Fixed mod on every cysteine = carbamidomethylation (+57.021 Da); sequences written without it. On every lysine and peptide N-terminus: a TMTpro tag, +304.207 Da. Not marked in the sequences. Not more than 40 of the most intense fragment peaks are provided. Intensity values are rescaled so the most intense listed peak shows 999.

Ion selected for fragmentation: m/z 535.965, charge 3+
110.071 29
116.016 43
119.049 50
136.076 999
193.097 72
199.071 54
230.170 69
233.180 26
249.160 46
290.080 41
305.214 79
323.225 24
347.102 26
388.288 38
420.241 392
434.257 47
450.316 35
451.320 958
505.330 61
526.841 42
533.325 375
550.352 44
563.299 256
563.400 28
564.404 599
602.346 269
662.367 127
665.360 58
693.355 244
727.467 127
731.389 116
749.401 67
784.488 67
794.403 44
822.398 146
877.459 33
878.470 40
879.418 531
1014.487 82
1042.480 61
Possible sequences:
1. DICEGYLK (confidence 99%)
PTMs: only the fixed ones
Formula: C59[13C]14H118N12[15N]4O21S
Monoisotopic mass: 1604.8729 Da
Backbone bonds with an ion: 7 of 7
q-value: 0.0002
Taxon: Rattus norvegicus
Marked peaks: 136.076 imm Y | 290.080 internal CE | 305.214 intact tag | 347.102 internal CEG | 420.241 b1 | 451.320 y1 | 505.330 a2 | 533.325 b2 | 564.404 y2 | 665.360 a3 | 693.355 b3 | 727.467 y3 | 784.488 y4 | 794.403 a4 | 822.398 b4 | 879.418 b5 | 1014.487 a6 | 1042.480 b6

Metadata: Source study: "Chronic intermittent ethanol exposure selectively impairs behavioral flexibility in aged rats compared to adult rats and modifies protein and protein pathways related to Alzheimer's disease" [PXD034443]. In terms of species, the sample is from Rattus norvegicus. Sample details: material: hippocampus; time: young adult (8 weeks old at start); tmt mix: ethanol gavage and water gavage rats; fraction: 23. Protein cleavage by trypsin. The peptides were measured on Q Exactive HF.